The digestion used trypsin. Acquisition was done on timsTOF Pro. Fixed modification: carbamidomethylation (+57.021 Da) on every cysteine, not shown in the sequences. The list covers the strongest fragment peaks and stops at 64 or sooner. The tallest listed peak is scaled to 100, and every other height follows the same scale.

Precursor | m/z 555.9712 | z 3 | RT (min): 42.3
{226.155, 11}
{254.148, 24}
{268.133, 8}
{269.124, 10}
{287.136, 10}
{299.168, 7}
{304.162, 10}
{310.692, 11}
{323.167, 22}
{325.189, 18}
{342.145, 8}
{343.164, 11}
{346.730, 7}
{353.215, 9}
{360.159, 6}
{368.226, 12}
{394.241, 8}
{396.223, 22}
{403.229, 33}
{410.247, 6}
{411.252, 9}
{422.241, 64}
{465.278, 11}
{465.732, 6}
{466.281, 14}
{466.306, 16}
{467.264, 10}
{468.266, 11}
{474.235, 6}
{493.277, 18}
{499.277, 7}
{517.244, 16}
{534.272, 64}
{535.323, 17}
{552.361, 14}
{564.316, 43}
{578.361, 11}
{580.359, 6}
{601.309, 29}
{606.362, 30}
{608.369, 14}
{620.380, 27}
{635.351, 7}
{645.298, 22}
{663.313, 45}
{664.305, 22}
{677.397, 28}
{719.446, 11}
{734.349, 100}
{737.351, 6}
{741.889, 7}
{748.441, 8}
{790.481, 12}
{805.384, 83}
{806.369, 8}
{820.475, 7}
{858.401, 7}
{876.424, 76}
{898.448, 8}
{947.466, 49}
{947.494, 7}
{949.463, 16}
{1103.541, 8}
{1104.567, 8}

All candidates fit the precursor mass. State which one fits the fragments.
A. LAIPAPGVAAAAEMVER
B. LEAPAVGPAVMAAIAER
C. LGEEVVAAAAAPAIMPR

The answer is A.

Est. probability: 0.99
Fragment annotation:
  254.148 internal-PGV
  287.136 y2-17
  304.162 y2
  325.189 internal-APGV
  343.164 internal-AAAE
  360.159 internal-EMV
  396.223 internal-PGVAA
  403.229 y3
  422.241 internal-PAPGV
  466.306 b5
  467.264 internal-PGVAAA
  474.235 y9(2+)
  493.277 internal-PAPGVA
  517.244 y4-17
  534.272 y4
  620.380 b7
  645.298 y5-18
  663.313 y5
  719.446 b8
  734.349 y6
  790.481 b9
  805.384 y7
  858.401 y8-18
  876.424 y8
  947.466 y9
  1103.541 y11